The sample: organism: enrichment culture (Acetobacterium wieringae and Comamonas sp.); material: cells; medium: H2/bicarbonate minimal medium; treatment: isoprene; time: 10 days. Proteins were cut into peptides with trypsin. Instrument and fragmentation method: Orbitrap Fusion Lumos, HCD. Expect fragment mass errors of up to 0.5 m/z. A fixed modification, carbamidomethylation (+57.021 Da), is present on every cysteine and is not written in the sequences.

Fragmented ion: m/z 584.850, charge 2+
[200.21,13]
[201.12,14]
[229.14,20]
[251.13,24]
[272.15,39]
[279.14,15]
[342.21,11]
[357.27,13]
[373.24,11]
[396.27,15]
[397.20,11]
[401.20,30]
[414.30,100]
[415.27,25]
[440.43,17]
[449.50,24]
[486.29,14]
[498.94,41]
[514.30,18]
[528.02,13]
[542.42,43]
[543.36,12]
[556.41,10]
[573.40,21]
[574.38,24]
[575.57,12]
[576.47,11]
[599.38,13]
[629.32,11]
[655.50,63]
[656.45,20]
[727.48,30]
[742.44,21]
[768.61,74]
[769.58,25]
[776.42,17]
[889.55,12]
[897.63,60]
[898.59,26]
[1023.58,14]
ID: GDVELLKPGIK [99%]
Mods: none; Explained intensity: 70%; Order taken from the database: P8-K11
Fragment assignments:
414.30 y4
542.42 y5
655.50 y6
768.61 y7
897.63 y8
449.50 y8(2+)
498.94 y9(2+)
556.41 y10(2+)
272.15 b3
401.20 b4
514.30 b5
396.27 y4-18
373.24 a4
486.29 a5
599.38 a6
727.48 a7
415.27 y4 13C
543.36 y5 13C
656.45 y6 13C
769.58 y7 13C
898.59 y8 13C